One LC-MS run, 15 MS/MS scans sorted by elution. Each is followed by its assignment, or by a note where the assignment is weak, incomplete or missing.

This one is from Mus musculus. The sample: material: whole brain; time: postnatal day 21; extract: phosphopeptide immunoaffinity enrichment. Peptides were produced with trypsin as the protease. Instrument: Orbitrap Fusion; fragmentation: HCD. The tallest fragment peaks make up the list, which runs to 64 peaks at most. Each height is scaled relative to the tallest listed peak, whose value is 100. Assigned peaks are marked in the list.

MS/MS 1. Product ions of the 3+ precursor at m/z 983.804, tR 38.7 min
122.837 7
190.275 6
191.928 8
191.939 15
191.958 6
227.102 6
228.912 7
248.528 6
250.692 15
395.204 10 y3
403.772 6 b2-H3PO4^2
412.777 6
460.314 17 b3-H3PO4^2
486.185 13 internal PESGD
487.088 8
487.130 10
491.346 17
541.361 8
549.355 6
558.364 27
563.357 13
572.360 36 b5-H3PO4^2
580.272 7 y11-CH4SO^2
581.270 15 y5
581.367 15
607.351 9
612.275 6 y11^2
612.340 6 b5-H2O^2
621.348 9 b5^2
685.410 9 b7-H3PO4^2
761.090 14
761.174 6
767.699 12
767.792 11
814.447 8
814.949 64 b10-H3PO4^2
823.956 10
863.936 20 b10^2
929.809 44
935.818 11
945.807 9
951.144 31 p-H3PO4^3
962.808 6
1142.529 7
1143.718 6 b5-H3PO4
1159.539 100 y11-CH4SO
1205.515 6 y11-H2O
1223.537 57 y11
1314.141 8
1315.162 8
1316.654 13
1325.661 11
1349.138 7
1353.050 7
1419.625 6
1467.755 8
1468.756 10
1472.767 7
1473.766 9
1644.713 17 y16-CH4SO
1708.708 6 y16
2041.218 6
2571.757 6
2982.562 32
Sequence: (tmtpro)-K(tmtpro)S(ph)ISHPESGDPPTM(ox)AEGEGYR
Match confidence: 0.80
Other candidates: (tmtpro)-K(tmtpro)SIS(ph)HPESGDPPTM(ox)AEGEGYR (prob. 0.10)
Too few site-determining ions to place the modification firmly.
Protein's organism: Mus musculus

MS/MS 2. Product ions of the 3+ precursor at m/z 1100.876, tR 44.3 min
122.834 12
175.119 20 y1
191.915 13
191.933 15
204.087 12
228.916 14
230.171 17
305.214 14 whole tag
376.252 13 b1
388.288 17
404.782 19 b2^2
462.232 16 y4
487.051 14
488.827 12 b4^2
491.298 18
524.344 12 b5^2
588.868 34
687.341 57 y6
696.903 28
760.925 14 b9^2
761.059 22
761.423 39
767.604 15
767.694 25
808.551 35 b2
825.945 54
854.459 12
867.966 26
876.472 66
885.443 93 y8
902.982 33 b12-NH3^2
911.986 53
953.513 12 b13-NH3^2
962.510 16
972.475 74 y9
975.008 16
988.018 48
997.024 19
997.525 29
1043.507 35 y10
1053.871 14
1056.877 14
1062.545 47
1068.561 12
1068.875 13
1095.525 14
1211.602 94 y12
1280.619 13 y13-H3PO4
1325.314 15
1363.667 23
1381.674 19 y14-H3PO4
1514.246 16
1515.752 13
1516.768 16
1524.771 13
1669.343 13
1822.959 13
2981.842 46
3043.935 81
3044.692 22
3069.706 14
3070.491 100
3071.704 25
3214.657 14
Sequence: (tmtpro)-AK(tmtpro)PAAQSEEETATS(ph)PAASPTPQSAER
Match confidence: 0.95
Chemical formula: C123[13C]14H225N34[15N]4O53P | Protein's organism: Mus musculus

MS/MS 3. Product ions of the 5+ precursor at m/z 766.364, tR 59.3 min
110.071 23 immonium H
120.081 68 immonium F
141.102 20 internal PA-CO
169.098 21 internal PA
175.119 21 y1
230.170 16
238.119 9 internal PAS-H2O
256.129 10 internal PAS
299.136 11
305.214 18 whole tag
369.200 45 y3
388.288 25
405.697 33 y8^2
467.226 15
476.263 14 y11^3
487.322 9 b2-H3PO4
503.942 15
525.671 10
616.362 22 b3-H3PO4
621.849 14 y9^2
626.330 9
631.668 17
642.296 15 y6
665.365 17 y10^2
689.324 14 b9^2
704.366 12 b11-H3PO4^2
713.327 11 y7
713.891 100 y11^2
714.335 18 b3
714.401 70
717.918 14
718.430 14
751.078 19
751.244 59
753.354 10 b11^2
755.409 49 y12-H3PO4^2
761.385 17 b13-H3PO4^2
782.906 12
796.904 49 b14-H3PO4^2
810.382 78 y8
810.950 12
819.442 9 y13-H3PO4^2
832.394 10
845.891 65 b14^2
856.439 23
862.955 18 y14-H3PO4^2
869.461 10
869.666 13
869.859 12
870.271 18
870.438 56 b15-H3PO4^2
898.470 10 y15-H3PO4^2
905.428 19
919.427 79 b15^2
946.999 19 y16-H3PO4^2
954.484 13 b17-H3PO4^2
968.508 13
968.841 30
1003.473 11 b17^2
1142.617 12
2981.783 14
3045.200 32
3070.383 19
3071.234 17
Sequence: (tmtpro)-S(ph)LEPSENVHGAGGAFPASQT(ph)PSK(tmtpro)PASADGHR
Match confidence: 0.98
Chemical formula: C145[13C]14H251N43[15N]4O58P2 | Protein's organism: Mus musculus

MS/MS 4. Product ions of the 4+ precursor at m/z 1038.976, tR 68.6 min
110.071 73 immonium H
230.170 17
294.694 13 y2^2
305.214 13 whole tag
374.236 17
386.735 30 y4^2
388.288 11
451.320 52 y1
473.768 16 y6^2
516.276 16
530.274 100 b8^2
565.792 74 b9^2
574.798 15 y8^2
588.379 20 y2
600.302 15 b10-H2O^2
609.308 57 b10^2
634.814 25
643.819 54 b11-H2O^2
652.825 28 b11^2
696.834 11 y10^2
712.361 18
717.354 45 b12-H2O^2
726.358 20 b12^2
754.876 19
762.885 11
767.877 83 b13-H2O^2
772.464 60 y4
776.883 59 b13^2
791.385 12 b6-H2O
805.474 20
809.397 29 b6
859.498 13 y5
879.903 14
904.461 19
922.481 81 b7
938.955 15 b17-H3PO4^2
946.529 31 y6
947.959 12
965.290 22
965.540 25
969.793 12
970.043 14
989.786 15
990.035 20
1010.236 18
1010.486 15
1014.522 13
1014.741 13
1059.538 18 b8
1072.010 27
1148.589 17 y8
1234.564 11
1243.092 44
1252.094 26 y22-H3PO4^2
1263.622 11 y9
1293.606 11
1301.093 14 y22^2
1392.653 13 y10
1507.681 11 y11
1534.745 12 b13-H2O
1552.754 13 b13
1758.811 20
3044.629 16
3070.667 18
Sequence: (tmtpro)-GEGSSSLHASSFTPGTS(ph)PTSVSSLDEDSDSSPSHK(tmtpro)
Match confidence: 0.45
Other candidates: (tmtpro)-GEGSSSLHASSFTPGTSPTS(ph)VSSLDEDSDSSPSHK(tmtpro) (prob. 0.15); (tmtpro)-GEGSSSLHASSFTPGTSPTSVS(ph)SLDEDSDSSPSHK(tmtpro) (prob. 0.15); (tmtpro)-GEGSSSLHASSFTPGTSPTSVSS(ph)LDEDSDSSPSHK(tmtpro) (prob. 0.10)
Too few site-determining ions to place the modification firmly.
Protein's organism: Mus musculus

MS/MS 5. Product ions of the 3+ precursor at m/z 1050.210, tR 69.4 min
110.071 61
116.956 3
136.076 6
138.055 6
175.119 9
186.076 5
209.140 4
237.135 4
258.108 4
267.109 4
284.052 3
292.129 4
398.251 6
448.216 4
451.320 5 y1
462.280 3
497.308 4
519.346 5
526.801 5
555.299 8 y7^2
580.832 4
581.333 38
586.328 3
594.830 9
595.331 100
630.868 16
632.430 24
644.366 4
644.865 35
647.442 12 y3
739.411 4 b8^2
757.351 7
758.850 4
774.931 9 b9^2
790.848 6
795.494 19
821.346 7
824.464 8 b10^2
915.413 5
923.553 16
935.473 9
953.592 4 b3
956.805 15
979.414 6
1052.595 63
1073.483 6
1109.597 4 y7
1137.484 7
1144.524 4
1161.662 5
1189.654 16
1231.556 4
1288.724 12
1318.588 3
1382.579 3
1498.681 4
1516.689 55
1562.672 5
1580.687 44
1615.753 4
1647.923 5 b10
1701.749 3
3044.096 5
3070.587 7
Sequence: (tmtpro)-EK(tmtpro)SPPDQSAVPNT(ph)PPST(ph)PVK(tmtpro)
Match confidence: 0.70
Other candidates: (tmtpro)-EK(tmtpro)SPPDQSAVPNT(ph)PPS(ph)TPVK(tmtpro) (prob. 0.20)
Too few site-determining ions to place the modification firmly.
Protein's organism: Mus musculus

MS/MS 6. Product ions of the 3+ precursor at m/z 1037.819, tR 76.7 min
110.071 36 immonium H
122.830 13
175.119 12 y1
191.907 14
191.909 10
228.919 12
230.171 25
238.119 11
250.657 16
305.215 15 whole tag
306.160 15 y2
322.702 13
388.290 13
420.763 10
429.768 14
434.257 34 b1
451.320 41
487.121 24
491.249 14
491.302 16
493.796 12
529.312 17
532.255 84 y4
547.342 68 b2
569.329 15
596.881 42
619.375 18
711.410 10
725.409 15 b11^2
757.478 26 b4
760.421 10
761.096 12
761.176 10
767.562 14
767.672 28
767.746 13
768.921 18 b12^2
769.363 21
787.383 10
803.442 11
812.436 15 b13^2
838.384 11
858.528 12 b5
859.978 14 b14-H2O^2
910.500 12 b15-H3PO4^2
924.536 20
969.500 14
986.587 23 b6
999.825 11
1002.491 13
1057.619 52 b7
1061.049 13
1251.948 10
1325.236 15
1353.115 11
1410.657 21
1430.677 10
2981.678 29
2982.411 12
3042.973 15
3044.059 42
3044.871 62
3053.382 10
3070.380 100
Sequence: (tmtpro)-ELPLTQAPSAHSSIT(ph)SGSC(cam)P(ox)GTPEMR
Match confidence: 0.55
Other candidates: (tmtpro)-ELPLTQAPSAHSSIT(ph)SGSC(cam)PGTPEM(ox)R (prob. 0.15); (tmtpro)-ELPLTQAPSAHSS(ph)ITSGSC(cam)PGTPEM(ox)R (prob. 0.10); (tmtpro)-ELPLTQAPSAHSSITS(ph)GSC(cam)PGTPEM(ox)R (prob. 0.05)
Too few site-determining ions to place the modification firmly.
Protein's organism: Mus musculus

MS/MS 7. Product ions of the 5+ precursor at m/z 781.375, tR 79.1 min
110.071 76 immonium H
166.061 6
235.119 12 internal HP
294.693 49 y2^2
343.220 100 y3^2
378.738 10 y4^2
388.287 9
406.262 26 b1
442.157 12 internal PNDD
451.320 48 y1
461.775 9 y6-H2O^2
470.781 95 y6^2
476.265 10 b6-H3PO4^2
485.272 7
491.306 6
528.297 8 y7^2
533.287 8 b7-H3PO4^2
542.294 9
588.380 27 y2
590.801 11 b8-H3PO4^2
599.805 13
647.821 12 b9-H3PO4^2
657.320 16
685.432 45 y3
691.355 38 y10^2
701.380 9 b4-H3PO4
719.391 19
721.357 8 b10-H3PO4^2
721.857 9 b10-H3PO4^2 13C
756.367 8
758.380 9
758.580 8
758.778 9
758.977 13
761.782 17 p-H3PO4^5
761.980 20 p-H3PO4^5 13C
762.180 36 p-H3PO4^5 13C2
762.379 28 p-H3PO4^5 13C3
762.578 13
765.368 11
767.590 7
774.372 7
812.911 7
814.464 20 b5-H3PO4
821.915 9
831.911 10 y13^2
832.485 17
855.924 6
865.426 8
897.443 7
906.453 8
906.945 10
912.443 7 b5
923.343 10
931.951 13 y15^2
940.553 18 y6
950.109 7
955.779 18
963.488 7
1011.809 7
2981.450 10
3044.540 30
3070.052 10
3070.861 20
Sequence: (tmtpro)-TPS(ph)ELHNDNFSLSTIAEGSHPNDDPSAPHK(tmtpro)
Match confidence: 0.95
Chemical formula: C152[13C]14H255N42[15N]4O60P | Protein's organism: Mus musculus

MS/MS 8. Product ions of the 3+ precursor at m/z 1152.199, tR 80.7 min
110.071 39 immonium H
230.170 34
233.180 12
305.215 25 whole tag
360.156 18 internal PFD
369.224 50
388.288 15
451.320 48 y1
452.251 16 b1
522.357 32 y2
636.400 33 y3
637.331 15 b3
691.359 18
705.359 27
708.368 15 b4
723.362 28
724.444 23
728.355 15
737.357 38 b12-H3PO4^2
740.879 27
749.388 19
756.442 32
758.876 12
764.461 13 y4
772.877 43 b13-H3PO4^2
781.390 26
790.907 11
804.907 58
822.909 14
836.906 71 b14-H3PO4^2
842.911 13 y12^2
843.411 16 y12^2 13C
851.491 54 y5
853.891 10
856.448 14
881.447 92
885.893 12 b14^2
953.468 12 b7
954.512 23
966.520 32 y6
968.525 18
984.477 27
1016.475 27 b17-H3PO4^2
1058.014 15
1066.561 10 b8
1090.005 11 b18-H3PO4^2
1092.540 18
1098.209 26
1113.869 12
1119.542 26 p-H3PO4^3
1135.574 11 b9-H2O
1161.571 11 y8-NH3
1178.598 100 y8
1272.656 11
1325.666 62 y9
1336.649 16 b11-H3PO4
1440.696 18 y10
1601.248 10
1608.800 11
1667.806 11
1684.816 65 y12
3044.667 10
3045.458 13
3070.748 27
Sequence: (tmtpro)-M(ox)GQAGSTISNS(ph)HAQPFDFPDDSQNAK(tmtpro)
Match confidence: 0.50
Other candidates: (tmtpro)-M(ox)GQAGSTIS(ph)NSHAQPFDFPDDSQNAK(tmtpro) (prob. 0.45)
Too few site-determining ions to place the modification firmly.
Protein's organism: Mus musculus

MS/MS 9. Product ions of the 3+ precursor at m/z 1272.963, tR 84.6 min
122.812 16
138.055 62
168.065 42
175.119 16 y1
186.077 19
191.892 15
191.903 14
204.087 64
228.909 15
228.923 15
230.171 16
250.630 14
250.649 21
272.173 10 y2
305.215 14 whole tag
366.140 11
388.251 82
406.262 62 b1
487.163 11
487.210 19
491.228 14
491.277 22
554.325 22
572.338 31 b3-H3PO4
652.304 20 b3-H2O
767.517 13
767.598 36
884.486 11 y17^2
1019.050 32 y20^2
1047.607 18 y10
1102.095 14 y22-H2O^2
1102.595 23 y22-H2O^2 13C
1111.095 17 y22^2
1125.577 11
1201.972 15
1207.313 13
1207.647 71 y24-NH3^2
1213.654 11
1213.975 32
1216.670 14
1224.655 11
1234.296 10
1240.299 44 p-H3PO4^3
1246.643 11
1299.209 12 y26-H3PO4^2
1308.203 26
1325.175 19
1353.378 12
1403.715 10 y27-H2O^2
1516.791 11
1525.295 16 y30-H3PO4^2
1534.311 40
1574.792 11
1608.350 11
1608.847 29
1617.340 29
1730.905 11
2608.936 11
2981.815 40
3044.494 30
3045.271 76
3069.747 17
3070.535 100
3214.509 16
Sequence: (tmtpro)-TPS(ph)PPEEPS(ph)PLPSPTASPNHTLAPASPAPVRPR
Match confidence: 0.20
Other candidates: (tmtpro)-T(ph)PS(ph)PPEEPSPLPSPTASPNHTLAPASPAPVRPR (prob. 0.20); (tmtpro)-T(ph)PSPPEEPS(ph)PLPSPTASPNHTLAPASPAPVRPR (prob. 0.20); (tmtpro)-TPS(ph)PPEEPSPLPS(ph)PTASPNHTLAPASPAPVRPR (prob. 0.15)
Too few site-determining ions to place the modification firmly.

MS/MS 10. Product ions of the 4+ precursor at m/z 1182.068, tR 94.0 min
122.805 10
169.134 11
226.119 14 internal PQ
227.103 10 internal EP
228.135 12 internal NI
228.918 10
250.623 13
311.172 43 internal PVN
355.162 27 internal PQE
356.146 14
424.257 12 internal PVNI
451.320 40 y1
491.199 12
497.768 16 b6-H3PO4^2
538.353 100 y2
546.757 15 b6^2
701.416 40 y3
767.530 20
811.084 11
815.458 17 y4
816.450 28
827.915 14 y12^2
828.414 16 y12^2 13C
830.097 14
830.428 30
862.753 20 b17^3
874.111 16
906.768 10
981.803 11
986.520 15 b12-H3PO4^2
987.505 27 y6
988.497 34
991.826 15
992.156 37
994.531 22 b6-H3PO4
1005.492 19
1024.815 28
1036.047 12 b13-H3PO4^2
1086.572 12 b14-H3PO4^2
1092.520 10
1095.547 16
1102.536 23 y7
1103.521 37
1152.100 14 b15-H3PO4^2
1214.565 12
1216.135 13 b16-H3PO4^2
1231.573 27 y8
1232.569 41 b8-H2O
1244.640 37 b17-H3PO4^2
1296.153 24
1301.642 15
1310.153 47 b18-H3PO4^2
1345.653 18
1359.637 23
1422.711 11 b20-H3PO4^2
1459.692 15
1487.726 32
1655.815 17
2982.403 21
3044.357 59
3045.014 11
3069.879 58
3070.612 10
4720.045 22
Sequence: (tmtpro)-RYVS(ph)SDGTEK(tmtpro)EEVTMQGMPQEPVNIEDGDNYSK(tmtpro)
Match confidence: 0.65
Other candidates: (tmtpro)-RYVSS(ph)DGTEK(tmtpro)EEVTMQGMPQEPVNIEDGDNYSK(tmtpro) (prob. 0.30)
Too few site-determining ions to place the modification firmly.
Protein's organism: Mus musculus

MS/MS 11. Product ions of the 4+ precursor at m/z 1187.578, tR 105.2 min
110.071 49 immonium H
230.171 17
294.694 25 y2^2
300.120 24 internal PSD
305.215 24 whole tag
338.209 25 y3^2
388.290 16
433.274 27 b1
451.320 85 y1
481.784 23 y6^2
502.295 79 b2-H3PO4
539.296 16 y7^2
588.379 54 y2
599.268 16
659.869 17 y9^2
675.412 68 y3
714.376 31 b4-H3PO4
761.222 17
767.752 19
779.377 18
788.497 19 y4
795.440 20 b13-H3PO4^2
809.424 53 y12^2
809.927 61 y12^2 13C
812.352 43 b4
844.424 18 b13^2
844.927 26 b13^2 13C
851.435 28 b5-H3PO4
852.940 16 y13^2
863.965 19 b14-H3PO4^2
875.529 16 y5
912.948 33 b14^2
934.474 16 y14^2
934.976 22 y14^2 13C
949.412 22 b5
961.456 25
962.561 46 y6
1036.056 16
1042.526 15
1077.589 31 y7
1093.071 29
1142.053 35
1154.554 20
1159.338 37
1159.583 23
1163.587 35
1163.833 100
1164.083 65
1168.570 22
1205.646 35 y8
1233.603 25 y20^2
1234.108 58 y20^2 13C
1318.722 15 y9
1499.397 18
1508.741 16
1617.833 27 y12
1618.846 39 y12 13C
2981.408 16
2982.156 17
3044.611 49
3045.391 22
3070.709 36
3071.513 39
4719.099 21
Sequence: (tmtpro)-QS(ph)PDHPTLGASVLHITENGPTEVDYSPSDIQDSSLSHK(tmtpro)
Match confidence: 0.99
Chemical formula: C189[13C]14H319N50[15N]4O74P | Protein's organism: Mus musculus

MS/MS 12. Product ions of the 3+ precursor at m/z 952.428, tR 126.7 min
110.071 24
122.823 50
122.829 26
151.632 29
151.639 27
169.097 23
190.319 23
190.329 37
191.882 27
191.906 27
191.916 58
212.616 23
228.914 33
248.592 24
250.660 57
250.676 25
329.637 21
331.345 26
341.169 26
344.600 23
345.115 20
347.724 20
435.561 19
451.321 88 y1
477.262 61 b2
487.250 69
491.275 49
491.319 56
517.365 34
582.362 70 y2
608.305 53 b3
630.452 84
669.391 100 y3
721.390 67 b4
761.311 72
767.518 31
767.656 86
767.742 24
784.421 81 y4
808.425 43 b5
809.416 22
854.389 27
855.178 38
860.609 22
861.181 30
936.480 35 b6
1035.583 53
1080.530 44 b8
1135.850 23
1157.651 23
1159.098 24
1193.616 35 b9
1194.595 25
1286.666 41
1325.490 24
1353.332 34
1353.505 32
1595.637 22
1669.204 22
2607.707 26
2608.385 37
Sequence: (tmtpro)-GDMISQSGLSNS(ph)TES(ph)LDSMK(tmtpro)
Match confidence: 0.20
Other candidates: (tmtpro)-GDMISQSGLS(ph)NSTES(ph)LDSMK(tmtpro) (prob. 0.20); (tmtpro)-GDMISQSGLSNST(ph)ES(ph)LDSMK(tmtpro) (prob. 0.15); (tmtpro)-GDMISQSGLS(ph)NS(ph)TESLDSMK(tmtpro) (prob. 0.15)
Too few site-determining ions to place the modification firmly.

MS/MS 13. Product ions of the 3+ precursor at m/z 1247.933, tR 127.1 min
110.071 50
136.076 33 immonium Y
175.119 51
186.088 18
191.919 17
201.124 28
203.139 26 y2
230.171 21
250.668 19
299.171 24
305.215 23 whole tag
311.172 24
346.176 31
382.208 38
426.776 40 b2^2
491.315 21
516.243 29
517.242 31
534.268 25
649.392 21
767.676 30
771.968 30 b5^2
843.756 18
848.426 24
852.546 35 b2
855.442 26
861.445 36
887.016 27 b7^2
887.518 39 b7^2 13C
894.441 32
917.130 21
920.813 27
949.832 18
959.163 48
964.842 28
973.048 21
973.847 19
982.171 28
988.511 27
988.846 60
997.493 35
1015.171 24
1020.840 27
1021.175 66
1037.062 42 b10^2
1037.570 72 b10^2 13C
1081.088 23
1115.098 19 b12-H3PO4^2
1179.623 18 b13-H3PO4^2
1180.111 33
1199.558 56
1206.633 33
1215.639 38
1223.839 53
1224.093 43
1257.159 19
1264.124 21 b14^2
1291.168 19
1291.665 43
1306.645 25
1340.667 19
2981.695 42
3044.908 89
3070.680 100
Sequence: (tmtpro)-K(tmtpro)DK(tmtpro)EETEGNESS(ph)EATS(ph)PVNAIYSLA
Match confidence: 0.35
Other candidates: (tmtpro)-K(tmtpro)DK(tmtpro)EETEGNES(ph)SEATS(ph)PVNAIYSLA (prob. 0.30)
Too few site-determining ions to place the modification firmly.

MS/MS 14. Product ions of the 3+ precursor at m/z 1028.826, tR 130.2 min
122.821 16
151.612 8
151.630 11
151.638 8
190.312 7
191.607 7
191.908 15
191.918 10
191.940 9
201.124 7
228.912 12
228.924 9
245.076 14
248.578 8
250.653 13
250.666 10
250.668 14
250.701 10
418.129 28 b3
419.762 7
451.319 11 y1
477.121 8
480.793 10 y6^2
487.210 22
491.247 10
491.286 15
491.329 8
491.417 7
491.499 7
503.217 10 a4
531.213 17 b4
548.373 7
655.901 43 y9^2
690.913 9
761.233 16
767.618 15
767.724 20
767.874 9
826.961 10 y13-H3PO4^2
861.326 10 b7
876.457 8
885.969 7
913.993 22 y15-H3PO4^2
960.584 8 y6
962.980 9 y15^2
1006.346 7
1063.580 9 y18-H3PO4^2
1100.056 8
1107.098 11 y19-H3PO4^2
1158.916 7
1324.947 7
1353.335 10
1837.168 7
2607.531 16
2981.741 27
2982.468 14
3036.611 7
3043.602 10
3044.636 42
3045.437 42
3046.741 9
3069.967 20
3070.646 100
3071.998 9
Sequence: (ac)-MEDIDQSSLVSSSADS(ph)PPRPPPAFK(tmtpro)
Match confidence: 0.60
Other candidates: (ac)-MEDIDQSSLVSSS(ph)ADSPPRPPPAFK(tmtpro) (prob. 0.25)
Too few site-determining ions to place the modification firmly.
Protein's organism: Mus musculus

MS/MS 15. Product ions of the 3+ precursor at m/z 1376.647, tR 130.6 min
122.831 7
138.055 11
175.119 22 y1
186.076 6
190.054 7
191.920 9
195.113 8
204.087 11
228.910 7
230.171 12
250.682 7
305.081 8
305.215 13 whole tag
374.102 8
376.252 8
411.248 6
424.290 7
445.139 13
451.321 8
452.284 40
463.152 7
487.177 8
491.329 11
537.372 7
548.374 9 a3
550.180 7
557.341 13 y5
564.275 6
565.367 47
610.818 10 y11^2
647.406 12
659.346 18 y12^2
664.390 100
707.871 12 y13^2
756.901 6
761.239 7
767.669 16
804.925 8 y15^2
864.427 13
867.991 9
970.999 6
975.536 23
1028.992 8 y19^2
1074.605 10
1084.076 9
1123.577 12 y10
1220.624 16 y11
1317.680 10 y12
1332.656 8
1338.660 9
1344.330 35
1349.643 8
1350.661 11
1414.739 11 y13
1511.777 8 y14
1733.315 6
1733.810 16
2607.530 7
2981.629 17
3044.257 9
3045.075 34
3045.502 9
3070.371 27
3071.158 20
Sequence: (tmtpro)-TLGSQS(ph)FNTSDSTM(ox)LTPPSS(ph)PPPPPPPNEEPATLR
Match confidence: 0.25
Other candidates: (tmtpro)-TLGS(ph)QSFNTSDSTM(ox)LTPPSS(ph)PPPPPPPNEEPATLR (prob. 0.15); (tmtpro)-T(ph)LGSQSFNTSDSTM(ox)LTPPSS(ph)PPPPPPPNEEPATLR (prob. 0.10); (tmtpro)-TLGSQS(ph)FNTSDSTM(ox)LTPPS(ph)SPPPPPPPNEEPATLR (prob. 0.05)
Too few site-determining ions to place the modification firmly.